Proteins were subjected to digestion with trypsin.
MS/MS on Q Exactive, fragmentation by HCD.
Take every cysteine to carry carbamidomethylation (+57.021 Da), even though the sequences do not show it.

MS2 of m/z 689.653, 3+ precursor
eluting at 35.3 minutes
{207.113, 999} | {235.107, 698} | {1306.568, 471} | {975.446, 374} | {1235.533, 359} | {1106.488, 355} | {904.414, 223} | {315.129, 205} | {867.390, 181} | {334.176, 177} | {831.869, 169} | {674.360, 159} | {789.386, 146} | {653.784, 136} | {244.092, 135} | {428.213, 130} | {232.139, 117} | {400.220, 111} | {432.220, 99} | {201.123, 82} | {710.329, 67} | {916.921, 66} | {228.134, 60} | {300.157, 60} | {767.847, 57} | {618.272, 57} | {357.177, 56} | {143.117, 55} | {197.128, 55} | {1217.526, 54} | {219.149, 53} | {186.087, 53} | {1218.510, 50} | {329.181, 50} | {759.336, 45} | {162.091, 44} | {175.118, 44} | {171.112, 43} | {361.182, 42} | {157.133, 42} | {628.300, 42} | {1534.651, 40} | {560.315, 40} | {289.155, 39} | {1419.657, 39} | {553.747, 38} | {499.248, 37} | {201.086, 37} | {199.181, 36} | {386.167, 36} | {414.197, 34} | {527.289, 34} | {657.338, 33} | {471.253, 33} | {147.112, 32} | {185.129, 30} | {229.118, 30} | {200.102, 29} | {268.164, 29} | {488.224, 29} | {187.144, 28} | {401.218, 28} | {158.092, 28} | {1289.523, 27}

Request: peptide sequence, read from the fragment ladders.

The precursor at m/z 689.653 with charge 3+ has a neutral mass of 2065.937 Da.

y ions: C-terminus first, starting mass water plus a proton (19.018):
y1 175.118: +156.100 = R
y2 232.139: +57.021 = G
y3 361.182: +129.043 = E
y4 432.220: +71.038 = A
y5 560.315: +128.095 = K
y6 674.360: +114.045 = N
y7 789.386: +115.026 = D
y8 904.414: +115.028 = D
y9 975.446: +71.032 = A
y10 1106.488: +131.042 = M
y11 1235.533: +129.045 = E
y12 1306.568: +71.035 = A
y13 1419.657: +113.089 = L/I
From the last y ion to the intact peptide (MH+): 647.29 = an unresolved gap

b series (read from the N-terminus; start 1.007, a proton):
b2 235.107: +234.100 = possibly A + Y, or F + S, or H + P
b3 334.176: +99.069 = V

Joining the ladders at b 334.176 and y 1419.657: 314.12 = possibly Q + W

These singly charged ions give only part of the sequence: [234.100 Da]V[314.12 Da]LAEMADDNKAEGR. Mass does not tell L from I, so L stands for either.

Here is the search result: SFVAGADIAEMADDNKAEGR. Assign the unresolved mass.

SF weighs 234.100, for the gap of 234.100.
AGAD weighs 314.123, for the gap of 314.12.
Calculated mass 2065.937 Da; observed 2065.937 Da.

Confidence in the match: 99%
Peaks accounted for: y_1+ (175.118), y_2+ (232.139), y_3+ (361.182), y_4+ (432.220), y_5+ (560.315), y_6+ (674.360), y_7+ (789.386), y_8+ (904.414), y_9+ (975.446), y_9++ (488.224), y_10+ (1106.488), y_10++ (553.747), y_11+ (1235.533), y_11++ (618.272), y_12+ (1306.568), y_12++ (653.784), y_13+ (1419.657), y_13++ (710.329), y_14++ (767.847), y_16++ (831.869), y_17++ (867.390), y_18++ (916.921), b_2+ (235.107), b_3+ (334.176), y_1-NH3+ (158.092), y_6-NH3+ (657.338), y_11-H2O+ (1217.526), y_11-NH3+ (1218.510), y_12-NH3+ (1289.523), y_14-NH3++ (759.336), a_2+ (207.113), internal VA-CO (143.117), internal IA-CO (157.133), internal VA (171.112), internal IA (185.129), internal AGA (200.102), internal AE (201.086), internal DI-CO (201.123), internal VAG (228.134), internal DI (229.118), internal GAD (244.092), internal ADI (300.157), internal AGAD (315.129), internal KAE (329.181), internal GADI (357.177)